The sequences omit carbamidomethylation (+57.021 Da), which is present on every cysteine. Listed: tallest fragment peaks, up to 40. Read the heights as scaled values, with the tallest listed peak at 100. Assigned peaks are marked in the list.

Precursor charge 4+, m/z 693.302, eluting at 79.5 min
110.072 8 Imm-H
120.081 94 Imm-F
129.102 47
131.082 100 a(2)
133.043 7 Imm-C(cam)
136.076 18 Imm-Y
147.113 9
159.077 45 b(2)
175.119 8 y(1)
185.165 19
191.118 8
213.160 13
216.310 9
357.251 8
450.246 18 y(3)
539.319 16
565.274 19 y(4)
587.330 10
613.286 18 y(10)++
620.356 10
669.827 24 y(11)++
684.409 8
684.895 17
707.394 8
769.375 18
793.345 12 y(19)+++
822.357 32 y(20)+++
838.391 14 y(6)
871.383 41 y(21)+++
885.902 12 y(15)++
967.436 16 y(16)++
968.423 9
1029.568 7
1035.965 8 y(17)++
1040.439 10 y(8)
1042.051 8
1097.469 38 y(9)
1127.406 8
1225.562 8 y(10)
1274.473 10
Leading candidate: SAFSCFHYSTEDIKGSDCIDQFR - 99%
Mods: only the fixed ones; Theoretical neutral mass: 2769.1799 Da; Matched intensity: 70%; Bonds covered: 14 of 22

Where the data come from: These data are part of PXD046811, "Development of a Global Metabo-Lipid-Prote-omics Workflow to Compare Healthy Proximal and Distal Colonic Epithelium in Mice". The biological source of the sample is Mus musculus. Recorded for this sample: genotype: wild type; health: healthy. The digesting enzyme was trypsin. The instrument was Q Exactive HF-X, and the fragmentation method was HCD.